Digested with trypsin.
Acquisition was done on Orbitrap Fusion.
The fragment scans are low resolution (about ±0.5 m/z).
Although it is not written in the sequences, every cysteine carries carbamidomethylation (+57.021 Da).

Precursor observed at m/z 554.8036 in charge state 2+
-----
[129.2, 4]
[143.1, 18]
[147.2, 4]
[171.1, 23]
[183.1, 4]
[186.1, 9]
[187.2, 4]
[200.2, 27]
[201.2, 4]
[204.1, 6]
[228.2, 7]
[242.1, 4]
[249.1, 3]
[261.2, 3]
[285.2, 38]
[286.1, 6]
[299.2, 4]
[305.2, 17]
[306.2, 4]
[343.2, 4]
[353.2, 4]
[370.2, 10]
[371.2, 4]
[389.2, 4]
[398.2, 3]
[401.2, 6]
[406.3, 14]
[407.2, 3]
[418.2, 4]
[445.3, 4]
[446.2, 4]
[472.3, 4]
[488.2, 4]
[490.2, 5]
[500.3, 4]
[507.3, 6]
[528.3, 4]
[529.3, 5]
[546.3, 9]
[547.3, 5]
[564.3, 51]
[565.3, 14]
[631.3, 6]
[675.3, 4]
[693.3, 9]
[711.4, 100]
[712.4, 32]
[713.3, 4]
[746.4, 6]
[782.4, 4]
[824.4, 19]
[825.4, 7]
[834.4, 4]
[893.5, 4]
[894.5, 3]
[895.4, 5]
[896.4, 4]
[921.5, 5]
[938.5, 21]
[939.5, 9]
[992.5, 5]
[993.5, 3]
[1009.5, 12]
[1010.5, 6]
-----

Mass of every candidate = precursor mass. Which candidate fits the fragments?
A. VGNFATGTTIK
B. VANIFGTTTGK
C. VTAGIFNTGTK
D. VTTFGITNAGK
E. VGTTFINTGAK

The answer is B.

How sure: 99%
Matched peaks:
143.1  a2
147.2  y1
171.1  b2
186.1  y2-H2O
204.1  y2
285.2  b3
305.2  y3
370.2  a4
389.2  y4-NH3
398.2  b4
406.3  y4
407.2  y4 13C
490.2  y5-NH3
507.3  y5
528.3  b5-NH3
564.3  y6
565.3  y6 13C
693.3  y7-H2O
711.4  y7
712.4  y7 13C
824.4  y8
825.4  y8 13C
921.5  y9-NH3
938.5  y9
939.5  y9 13C
992.5  y10-NH3
993.5  y10-NH3 13C
1009.5  y10
1010.5  y10 13C